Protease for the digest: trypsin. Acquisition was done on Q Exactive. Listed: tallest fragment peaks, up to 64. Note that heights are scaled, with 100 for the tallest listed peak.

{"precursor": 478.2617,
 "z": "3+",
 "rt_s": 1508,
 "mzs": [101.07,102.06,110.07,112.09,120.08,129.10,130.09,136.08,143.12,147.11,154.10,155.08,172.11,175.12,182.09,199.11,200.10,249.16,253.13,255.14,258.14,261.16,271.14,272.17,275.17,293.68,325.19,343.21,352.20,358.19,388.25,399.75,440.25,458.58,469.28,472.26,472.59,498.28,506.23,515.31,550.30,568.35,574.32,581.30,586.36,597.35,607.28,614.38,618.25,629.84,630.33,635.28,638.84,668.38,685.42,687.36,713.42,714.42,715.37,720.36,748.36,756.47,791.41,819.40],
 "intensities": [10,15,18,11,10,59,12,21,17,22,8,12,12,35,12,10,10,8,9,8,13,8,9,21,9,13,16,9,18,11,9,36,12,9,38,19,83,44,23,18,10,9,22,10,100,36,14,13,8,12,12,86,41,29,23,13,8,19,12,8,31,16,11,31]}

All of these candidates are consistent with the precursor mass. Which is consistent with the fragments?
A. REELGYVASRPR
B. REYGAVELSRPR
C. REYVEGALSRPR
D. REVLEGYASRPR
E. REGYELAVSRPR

Option E, REGYELAVSRPR. Series b and y, matched ions: 10 for A, 8 for B, 7 for C, 7 for D and 15 for E.

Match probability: 99%
Peak annotations: imm E (102.06); imm R-NH3 (112.09); imm Y (136.08); y1 (175.12); y2-NH3 (255.14); int. AVS (258.14); y2 (272.17); y6^2 (343.21); y7^2 (399.75); precursor-H2O^3 (472.26); precursor-NH3^3 (472.59); y4-NH3 (498.28); b4 (506.23); y4 (515.31); y10^2 (574.32); b10^2 (581.30); y5-NH3 (597.35); y5 (614.38); b5-NH3 (618.25); b11^2 (629.84); y11-NH3^2 (630.33); b5 (635.28); y11^2 (638.84); y6-NH3 (668.38); y6 (685.42); b6 (748.36); a7 (791.41); b7 (819.40)
Looks chimeric with: QAAVPTLQK [z=2] - y1 (147.11); b2 (200.10); b3 (271.14); y2 (275.17); y3 (388.25); y5 (586.36); y7 (756.47)